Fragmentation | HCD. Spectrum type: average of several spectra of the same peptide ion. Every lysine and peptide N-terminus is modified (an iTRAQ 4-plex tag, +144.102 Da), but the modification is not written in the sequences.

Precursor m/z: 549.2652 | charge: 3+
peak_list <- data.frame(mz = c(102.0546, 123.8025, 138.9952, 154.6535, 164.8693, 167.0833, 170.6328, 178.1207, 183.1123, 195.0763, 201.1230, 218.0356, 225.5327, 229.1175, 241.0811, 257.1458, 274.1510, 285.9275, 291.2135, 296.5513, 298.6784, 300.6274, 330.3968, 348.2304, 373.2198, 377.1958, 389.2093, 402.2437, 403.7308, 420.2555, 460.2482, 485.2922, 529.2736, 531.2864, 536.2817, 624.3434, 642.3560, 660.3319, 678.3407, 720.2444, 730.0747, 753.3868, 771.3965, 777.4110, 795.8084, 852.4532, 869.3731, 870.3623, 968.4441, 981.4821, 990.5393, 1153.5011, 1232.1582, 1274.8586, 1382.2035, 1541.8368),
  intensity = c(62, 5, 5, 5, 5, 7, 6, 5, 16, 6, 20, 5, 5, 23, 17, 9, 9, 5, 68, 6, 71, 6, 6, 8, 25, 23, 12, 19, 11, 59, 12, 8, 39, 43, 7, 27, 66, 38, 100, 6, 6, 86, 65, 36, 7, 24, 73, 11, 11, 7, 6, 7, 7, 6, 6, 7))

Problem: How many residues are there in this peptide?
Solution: The peptide is 11 residues long.

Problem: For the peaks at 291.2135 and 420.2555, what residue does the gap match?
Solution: Subtraction gives 129.0420, which matches the residue mass of glutamate (E) (129.0426).

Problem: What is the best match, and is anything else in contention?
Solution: EVSS[Phospho]LEVEEEK
Confidence: probable, 95%

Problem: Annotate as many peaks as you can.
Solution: 291.2135 -> y1, 420.2555 -> y2, 678.3407 -> y4, 777.4110 -> y5, 389.2093 -> y5^2+, 274.1510 -> b1, 373.2198 -> b2, 460.2482 -> b3, 869.3731 -> b6, 968.4441 -> b7, 402.2437 -> y2-H2O, 531.2864 -> y3-H2O, 660.3319 -> y4-H2O, 529.2736 -> b4-H3PO4, 642.3560 -> b5-H3PO4, 771.3965 -> b6-H3PO4, 201.1230 -> int(EV-CO), 229.1175 -> int(EV), 102.0546 -> immonium E, 870.3623 -> b6 isotope

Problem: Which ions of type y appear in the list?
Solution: y1, y2, y4 and y5.

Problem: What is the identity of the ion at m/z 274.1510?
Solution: m/z 274.1510 corresponds to b1, i.e. the first residue (E), charge 1+.

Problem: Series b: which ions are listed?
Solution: b1, b2, b3, b6 and b7.